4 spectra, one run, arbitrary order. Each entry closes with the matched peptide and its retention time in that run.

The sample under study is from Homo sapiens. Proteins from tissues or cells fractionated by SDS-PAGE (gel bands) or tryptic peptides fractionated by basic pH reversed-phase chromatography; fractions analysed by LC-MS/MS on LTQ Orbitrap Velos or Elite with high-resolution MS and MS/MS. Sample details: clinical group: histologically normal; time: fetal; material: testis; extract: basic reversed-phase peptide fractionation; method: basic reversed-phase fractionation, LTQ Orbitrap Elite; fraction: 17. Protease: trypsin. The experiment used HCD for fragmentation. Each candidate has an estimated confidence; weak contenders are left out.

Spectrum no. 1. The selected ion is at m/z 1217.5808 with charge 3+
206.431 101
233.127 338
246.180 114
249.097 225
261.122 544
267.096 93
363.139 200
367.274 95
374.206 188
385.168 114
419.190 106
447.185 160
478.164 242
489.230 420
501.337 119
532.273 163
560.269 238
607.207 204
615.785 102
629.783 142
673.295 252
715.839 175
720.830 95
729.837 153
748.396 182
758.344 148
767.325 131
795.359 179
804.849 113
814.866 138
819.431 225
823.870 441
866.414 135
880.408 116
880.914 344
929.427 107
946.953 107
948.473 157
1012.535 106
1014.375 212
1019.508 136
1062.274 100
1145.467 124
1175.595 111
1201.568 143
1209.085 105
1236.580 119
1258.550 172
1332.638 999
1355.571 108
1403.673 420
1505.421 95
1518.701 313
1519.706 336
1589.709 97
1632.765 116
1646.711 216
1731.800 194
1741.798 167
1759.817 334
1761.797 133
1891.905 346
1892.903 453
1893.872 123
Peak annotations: [(246.180, "y2"), (501.337, "y5"), (748.396, "y7"), (819.431, "y8"), (948.473, "y9"), (1019.508, "y10"), (1332.638, "y13"), (1403.673, "y14"), (1518.701, "y15"), (1891.905, "y18"), (249.097, "b2"), (363.139, "b3"), (478.164, "b4"), (607.207, "b5"), (1145.467, "b9"), (1258.550, "b10"), (629.783, "b10^2"), (673.295, "b11^2"), (729.837, "b12^2"), (1589.709, "b13"), (795.359, "b13^2"), (823.870, "b14^2"), (1759.817, "b15"), (880.408, "b15^2"), (1014.375, "b8-H2O"), (720.830, "b12-H2O^2"), (814.866, "b14-H2O^2"), (1741.798, "b15-H2O"), (233.127, "internal-PY-CO"), (261.122, "internal-PY"), (374.206, "internal-IPY"), (385.168, "internal-APSE"), (489.230, "internal-PYLD"), (560.269, "internal-PYLDA"), (1519.706, "y15 M+1"), (1892.903, "y18 M+1")]
Potential peptides:
1) (-17.03)-QHNDEC(+57.02)KHLLSLMGIPYLDAPSEAEASC(+57.02)AALVK | secure
Recorded at 61.8 min

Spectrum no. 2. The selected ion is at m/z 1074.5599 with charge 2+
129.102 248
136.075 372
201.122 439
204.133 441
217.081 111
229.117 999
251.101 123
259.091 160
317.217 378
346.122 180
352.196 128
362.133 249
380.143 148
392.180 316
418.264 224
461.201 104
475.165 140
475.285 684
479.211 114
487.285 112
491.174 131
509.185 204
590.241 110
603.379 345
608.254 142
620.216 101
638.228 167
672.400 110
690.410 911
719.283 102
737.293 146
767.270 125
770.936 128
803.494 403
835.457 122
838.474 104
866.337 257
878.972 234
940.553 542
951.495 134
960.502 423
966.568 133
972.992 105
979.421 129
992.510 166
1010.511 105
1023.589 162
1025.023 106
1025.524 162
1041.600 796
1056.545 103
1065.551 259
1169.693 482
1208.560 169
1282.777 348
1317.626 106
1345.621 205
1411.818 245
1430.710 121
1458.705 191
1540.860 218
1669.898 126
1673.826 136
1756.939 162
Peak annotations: [(204.133, "y2"), (317.217, "y3"), (418.264, "y4"), (475.285, "y5"), (603.379, "y6"), (690.410, "y7"), (803.494, "y8"), (940.553, "y9"), (1041.600, "y10"), (1169.693, "y11"), (1282.777, "y12"), (1411.818, "y13"), (1540.860, "y14"), (770.936, "y14^2"), (1669.898, "y15"), (835.457, "y15^2"), (1756.939, "y16"), (878.972, "y16^2"), (960.502, "y17^2"), (1025.023, "y18^2"), (229.117, "b2"), (392.180, "b3"), (479.211, "b4"), (608.254, "b5"), (737.293, "b6"), (866.337, "b7"), (979.421, "b8"), (1208.560, "b10"), (1345.621, "b11"), (1458.705, "b12"), (1673.826, "b14"), (972.992, "b17^2"), (129.102, "y1-H2O"), (672.400, "y7-H2O"), (1023.589, "y10-H2O"), (951.495, "y17-H2O^2"), (461.201, "b4-H2O"), (590.241, "b5-H2O"), (719.283, "b6-H2O"), (201.122, "a2"), (1317.626, "a11"), (1430.710, "a12"), (1065.551, "precursor-H2O^2"), (217.081, "internal-SE"), (251.101, "internal-YS"), (259.091, "internal-EE"), (346.122, "internal-SEE"), (352.196, "internal-THI"), (362.133, "internal-EYS-H2O"), (380.143, "internal-EYS"), (475.165, "internal-SEEE"), (509.185, "internal-EYSE"), (136.075, "Y immonium"), (1025.524, "y18^2 M+1")]
Potential peptides:
1) VEYSEEELKTHISKGTLGK | secure
Recorded at 29.0 min

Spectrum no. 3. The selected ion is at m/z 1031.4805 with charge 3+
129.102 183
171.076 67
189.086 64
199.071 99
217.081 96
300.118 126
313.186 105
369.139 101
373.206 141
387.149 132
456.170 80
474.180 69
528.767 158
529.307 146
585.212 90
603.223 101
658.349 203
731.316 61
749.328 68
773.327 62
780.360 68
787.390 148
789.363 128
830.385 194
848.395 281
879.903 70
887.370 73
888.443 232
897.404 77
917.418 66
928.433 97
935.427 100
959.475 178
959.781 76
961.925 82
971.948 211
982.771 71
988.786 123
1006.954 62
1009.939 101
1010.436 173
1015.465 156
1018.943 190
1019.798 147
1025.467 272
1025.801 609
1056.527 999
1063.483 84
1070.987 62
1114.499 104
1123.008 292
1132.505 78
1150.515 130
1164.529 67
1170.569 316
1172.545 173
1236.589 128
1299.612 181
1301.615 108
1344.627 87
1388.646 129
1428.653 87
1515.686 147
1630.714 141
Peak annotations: [(373.206, "y3"), (529.307, "y4"), (658.349, "y5"), (787.390, "y6"), (888.443, "y7"), (959.475, "y8"), (1056.527, "y9"), (528.767, "y9^2"), (1170.569, "y10"), (1299.612, "y11"), (1428.653, "y12"), (1515.686, "y13"), (1630.714, "y14"), (879.903, "y15^2"), (971.948, "y17^2"), (1015.465, "y18^2"), (1123.008, "y20^2"), (1172.545, "y21^2"), (1236.589, "y22^2"), (1344.627, "y24^2"), (217.081, "b2"), (749.328, "b7"), (848.395, "b8"), (935.427, "b9"), (1063.483, "b10"), (1150.515, "b11"), (789.363, "b15^2"), (897.404, "b17^2"), (961.925, "b18^2"), (1018.943, "b19^2"), (129.102, "y1-H2O"), (1006.954, "y18-NH3^2"), (1070.987, "y19-NH3^2"), (1114.499, "y20-NH3^2"), (199.071, "b2-H2O"), (300.118, "b3-H2O"), (387.149, "b4-H2O"), (474.180, "b5-H2O"), (603.223, "b6-H2O"), (731.316, "b7-H2O"), (830.385, "b8-H2O"), (917.418, "b9-H2O"), (1132.505, "b11-H2O"), (780.360, "b15-H2O^2"), (1009.939, "b19-H2O^2"), (1010.436, "b19-NH3^2"), (189.086, "a2"), (1025.467, "precursor-H2O^3"), (1025.801, "precursor-NH3^3"), (313.186, "internal-PSK")]
Potential peptides:
1) ESTSSEKVSQSPSKDSEENPATEERPEK | secure
Recorded at 17.4 min

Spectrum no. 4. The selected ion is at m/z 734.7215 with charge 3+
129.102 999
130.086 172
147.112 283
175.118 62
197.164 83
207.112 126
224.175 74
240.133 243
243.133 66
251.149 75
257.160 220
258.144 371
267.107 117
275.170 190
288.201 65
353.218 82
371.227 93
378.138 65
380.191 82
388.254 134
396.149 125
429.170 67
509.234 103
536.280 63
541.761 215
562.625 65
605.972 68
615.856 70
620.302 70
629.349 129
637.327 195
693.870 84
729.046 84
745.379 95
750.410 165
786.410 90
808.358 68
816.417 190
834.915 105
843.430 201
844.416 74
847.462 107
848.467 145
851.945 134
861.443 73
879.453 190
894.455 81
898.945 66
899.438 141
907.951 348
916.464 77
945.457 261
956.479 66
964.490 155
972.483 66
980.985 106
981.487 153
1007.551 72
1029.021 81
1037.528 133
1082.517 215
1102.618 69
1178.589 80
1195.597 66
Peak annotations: [(147.112, "y1"), (275.170, "y2"), (388.254, "y3"), (745.379, "y6"), (816.417, "y7"), (945.457, "y8"), (1082.517, "y9"), (541.761, "y9^2"), (1195.597, "y10"), (851.945, "y14^2"), (916.464, "y15^2"), (980.985, "y16^2"), (1037.528, "y17^2"), (371.227, "b3"), (637.327, "b5"), (750.410, "b6"), (879.453, "b7"), (1007.551, "b8"), (629.349, "b10^2"), (693.870, "b11^2"), (786.410, "b13^2"), (843.430, "b14^2"), (907.951, "b15^2"), (964.490, "b16^2"), (129.102, "y1-H2O"), (130.086, "y1-NH3"), (257.160, "y2-H2O"), (258.144, "y2-NH3"), (1029.021, "y17-NH3^2"), (224.175, "b2-H2O"), (353.218, "b3-H2O"), (620.302, "b5-NH3"), (861.443, "b7-H2O"), (1102.618, "b9-H2O"), (834.915, "b14-NH3^2"), (898.945, "b15-H2O^2"), (899.438, "b15-NH3^2"), (729.046, "precursor-NH3^3"), (243.133, "internal-LE"), (251.149, "internal-HL"), (267.107, "internal-EH"), (378.138, "internal-EEH-H2O"), (380.191, "internal-EHL"), (396.149, "internal-EEH"), (429.170, "internal-EANN"), (509.234, "internal-LEEH"), (981.487, "y16^2 M+1")]
Potential peptides:
1) KLEEHLEKLHEANNELQK | secure
Recorded at 25.2 min